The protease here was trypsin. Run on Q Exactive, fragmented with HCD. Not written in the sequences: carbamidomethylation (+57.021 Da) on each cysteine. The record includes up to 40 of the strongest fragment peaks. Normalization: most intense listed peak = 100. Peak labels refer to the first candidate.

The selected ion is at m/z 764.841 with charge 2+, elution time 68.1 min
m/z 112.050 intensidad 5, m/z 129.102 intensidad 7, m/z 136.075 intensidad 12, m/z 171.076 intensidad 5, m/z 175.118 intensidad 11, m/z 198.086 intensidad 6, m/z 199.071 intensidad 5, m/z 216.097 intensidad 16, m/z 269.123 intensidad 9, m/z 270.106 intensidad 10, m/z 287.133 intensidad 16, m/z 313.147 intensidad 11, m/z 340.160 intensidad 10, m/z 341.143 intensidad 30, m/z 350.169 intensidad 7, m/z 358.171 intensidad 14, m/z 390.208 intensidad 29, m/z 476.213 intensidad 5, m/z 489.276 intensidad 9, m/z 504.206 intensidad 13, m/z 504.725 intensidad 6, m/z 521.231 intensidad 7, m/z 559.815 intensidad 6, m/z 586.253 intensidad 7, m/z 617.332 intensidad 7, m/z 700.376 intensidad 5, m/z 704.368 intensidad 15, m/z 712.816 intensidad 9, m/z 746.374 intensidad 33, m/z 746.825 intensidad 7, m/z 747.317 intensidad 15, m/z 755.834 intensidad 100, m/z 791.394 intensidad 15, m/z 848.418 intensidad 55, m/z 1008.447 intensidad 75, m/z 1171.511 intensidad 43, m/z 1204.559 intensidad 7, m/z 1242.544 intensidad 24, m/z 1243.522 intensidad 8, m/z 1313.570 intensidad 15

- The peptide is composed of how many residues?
  It has 14 residues.

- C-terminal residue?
  R, arginine.

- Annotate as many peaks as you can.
  175.118 is y1; 390.208 is y3; 489.276 is y4; 617.332 is y5; 704.368 is y6; 791.394 is y7; 848.418 is y8; 1008.447 is y9; 504.725 is y9^2; 1171.511 is y10; 586.253 is y10^2; 1242.544 is y11; 1313.570 is y12; 216.097 is b2; 287.133 is b3; 358.171 is b4; 521.231 is b5; 198.086 is b2-18; 199.071 is b2-17; 269.123 is b3-18; 270.106 is b3-17; 340.160 is b4-18; 341.143 is b4-17; 504.206 is b5-17; 755.834 is parent-18^2; 136.075 is imm Y

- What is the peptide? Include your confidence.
  QSAAYCGSSQVSQR 0.99

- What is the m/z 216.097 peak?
  That peak, m/z 216.097, is b2: the first 2 residues (QS), charge 1+.

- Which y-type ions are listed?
  y1, y3, y4, y5, y6, y7, y8, y9, y10, y11 and y12.

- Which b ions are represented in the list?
  b2, b3, b4 and b5.